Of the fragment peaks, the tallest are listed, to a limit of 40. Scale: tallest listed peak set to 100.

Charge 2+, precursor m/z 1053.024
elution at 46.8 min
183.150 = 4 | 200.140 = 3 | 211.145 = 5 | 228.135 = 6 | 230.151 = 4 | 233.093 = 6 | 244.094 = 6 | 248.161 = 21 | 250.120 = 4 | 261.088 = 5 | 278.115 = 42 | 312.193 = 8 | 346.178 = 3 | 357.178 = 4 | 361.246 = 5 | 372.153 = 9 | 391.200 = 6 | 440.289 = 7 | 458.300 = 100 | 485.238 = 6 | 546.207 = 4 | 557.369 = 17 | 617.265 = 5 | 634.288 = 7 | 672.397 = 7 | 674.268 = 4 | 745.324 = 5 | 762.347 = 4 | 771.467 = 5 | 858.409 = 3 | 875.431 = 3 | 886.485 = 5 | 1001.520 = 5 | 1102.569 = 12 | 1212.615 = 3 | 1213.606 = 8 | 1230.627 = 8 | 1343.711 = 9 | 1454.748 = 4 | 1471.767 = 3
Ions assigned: y2+ = 248.161; y3+ = 361.246; y4+ = 458.300; y5+ = 557.369; y6+ = 672.397; y7+ = 771.467; y8+ = 886.485; y9+ = 1001.520; y10+ = 1102.569; y11+ = 1230.627; y12+ = 1343.711; y13+ = 1471.767; b2+ = 278.115; b3+ = 391.200; b5+ = 634.288; b6+ = 762.347; b7+ = 875.431; y2-H2O+ = 230.151; y4-H2O+ = 440.289; y11-H2O+ = 1212.615; y11-NH3+ = 1213.606; y13-NH3+ = 1454.748; b2-NH3+ = 261.088; b5-NH3+ = 617.265; b6-NH3+ = 745.324; b7-NH3+ = 858.409; a2+ = 250.120; internal-PL-CO = 183.150; internal-NI-CO = 200.140; internal-PL = 211.145; internal-NI = 228.135; internal-NE = 244.094; internal-PLT = 312.193; internal-INE = 357.178; internal-NEQ = 372.153; internal-INEQ = 485.238
Putative IDs:
1. YNINEQLQTDDVDVPLTK (99%)
Formula: C91H145N23O34 | Share of listed intensity explained: 96% | Bonds covered: 14 of 17 | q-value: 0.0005 | Precursor neutral mass: 2104.033 Da | Peptide ends: one end was not made by the enzyme

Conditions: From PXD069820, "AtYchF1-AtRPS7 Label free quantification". Derived from Arabidopsis thaliana. Conditions of this sample: material: whole seedlings; time: 11 days old. The protease used was trypsin. Instrument: Orbitrap Fusion Lumos; fragmentation: HCD.